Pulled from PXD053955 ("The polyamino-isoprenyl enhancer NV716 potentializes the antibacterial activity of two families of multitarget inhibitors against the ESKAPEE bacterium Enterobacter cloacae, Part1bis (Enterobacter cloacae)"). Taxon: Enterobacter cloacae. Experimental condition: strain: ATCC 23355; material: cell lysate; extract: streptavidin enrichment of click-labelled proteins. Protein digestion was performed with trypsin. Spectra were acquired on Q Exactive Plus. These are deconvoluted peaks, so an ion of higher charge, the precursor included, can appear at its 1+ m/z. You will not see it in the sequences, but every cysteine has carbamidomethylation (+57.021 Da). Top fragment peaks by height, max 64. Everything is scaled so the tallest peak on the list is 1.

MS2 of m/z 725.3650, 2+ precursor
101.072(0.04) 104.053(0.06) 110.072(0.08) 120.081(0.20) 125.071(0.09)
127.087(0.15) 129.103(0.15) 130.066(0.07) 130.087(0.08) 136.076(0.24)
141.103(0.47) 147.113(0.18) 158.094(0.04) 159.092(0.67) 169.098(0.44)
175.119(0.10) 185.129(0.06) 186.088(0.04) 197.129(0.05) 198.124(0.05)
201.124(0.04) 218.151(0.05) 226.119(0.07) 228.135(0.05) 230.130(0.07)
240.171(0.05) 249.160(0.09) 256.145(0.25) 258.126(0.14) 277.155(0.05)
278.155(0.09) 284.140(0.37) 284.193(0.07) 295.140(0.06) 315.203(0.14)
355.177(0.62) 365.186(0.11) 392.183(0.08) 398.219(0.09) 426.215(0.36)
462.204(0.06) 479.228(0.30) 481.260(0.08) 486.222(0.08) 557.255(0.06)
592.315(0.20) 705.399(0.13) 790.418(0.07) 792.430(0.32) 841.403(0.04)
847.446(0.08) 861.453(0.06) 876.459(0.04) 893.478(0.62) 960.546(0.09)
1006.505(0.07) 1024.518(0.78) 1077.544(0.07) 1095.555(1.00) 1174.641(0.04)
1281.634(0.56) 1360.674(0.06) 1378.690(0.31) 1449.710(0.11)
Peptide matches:
1. APWAMTSLINSMK (0.99)
Mods: none
Mass error: -0.1 ppm
Explained intensity: 78%
Bond coverage: 12 of 12
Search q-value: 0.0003
Measured neutral mass: 1448.715 Da
Residues whose order the peaks leave open: none
Interpreted peaks: 147.113 (y1); 278.155 (y2); 365.186 (y3); 479.228 (y4); 592.315 (y5); 705.399 (y6); 792.430 (y7); 893.478 (y8); 1024.518 (y9); 1095.555 (y10); 1281.634 (y11); 1378.690 (y12); 169.098 (b2); 355.177 (b3); 426.215 (b4); 557.255 (b5); 129.103 (y1-H2O); 130.087 (y1-NH3); 462.204 (y4-NH3); 876.459 (y8-NH3); 1006.505 (y9-H2O); 1077.544 (y10-H2O); 1360.674 (y12-H2O); 141.103 (a2); 398.219 (a4); 201.124 (int SL); 228.135 (int IN); 230.130 (int WA-CO); 256.145 (int PW-CO); 258.126 (int WA); 284.140 (int PW); 104.053 (imm M); 159.092 (imm W)